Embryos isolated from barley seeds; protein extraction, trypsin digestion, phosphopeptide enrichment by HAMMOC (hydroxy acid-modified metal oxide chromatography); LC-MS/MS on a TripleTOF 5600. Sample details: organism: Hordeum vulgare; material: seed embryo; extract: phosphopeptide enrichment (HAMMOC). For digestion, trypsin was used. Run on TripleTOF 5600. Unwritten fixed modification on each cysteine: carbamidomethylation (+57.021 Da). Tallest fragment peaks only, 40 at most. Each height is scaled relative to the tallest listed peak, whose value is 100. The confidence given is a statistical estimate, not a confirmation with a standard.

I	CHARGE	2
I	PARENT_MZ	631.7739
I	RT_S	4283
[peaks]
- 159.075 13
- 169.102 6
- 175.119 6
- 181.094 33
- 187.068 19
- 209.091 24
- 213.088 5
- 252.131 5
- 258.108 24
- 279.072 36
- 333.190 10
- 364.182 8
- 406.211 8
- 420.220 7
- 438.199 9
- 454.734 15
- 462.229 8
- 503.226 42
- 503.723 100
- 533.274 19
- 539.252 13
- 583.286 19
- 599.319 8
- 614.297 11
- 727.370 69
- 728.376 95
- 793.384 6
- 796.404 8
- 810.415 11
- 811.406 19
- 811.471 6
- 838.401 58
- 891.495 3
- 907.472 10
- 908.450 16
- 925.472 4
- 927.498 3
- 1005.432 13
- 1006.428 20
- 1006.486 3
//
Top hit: DAAPT[Phospho]PPAESAR
Est. probability: 99%
Modified residues: phosphorylation on T5; Formula: C49H80N15O22P; Calculated mass: 1261.5340 Da; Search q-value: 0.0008; Order not fixed by the main ion series: D1-A2, P4-T5, S10-A11
What each peak is: {"y1": 175.119, "y3": 333.190, "y4": 462.229, "y5": 533.274, "y7": 727.370, "y9": 1005.432, "y9^2+": 503.226, "b2": 187.068, "b3": 258.108, "y8-H3PO4": 810.415, "y9-H3PO4": 907.472, "b5-H3PO4": 438.199, "a2": 159.075}